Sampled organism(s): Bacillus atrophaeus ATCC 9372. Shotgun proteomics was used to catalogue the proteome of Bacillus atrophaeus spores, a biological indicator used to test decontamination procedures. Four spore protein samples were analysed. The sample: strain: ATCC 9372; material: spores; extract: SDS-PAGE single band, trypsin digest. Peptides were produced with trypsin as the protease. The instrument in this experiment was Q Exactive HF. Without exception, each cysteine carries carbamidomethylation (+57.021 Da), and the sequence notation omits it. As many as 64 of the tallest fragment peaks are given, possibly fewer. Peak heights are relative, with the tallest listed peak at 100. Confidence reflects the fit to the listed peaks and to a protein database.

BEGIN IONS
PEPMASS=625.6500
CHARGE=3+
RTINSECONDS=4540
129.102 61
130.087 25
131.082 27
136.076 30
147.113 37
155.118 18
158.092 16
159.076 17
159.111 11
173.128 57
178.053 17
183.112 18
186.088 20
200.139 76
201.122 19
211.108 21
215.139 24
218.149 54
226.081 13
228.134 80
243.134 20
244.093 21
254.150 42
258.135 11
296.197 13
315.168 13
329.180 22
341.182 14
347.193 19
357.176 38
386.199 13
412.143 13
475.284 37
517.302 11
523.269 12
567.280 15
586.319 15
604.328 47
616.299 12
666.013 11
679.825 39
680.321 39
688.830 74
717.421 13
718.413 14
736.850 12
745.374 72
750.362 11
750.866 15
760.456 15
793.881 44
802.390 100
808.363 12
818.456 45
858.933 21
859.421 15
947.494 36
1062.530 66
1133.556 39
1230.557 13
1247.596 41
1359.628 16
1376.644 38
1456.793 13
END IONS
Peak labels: 802.390 y14^2 | 228.134 int. IN | 200.139 y2-H2O | 688.830 y12^2 | 745.374 y13^2 | 1062.530 y9 | 129.102 y1-H2O | 218.149 y2 | 604.328 y5 | 818.456 y7 | 793.881 y14-NH3^2 | 254.150 b3-H2O | 1247.596 y11 | 680.321 y12-NH3^2 | 1133.556 y10 | 679.825 y12-H2O^2 | 1376.644 y12 | 357.176 int. NLE | 475.284 y4 | 147.113 y1 | 947.494 y8 | 131.082 a2 | 130.087 y1-NH3 | 215.139 int. TI | 329.180 y3-H2O | 858.933 y15^2 | 244.093 int. EN | 243.134 int. LE | 186.088 int. NA | 347.193 y3 | 201.122 y2-NH3 | 159.076 b2 | 1359.628 y12-NH3 | 158.092 int. NA-CO | 586.319 y5-H2O | 567.280 y10^2 | 226.081 int. EN-H2O | 717.421 y6 | 386.199 b4 | 736.850 y13-NH3^2
Candidate sequences: {"ASINLENADETIEKEAK": "99%"}
Formula: C78H131N21O32; Error: +0.7 ppm; Backbone bonds with an ion: 15 of 16; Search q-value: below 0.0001; Source protein: YbbR-like domain-containing protein (BATR1942_19535, A0ABN3ZH51); Protein's organism: Bacillus atrophaeus; Order not fixed by the main ion series: A1-S2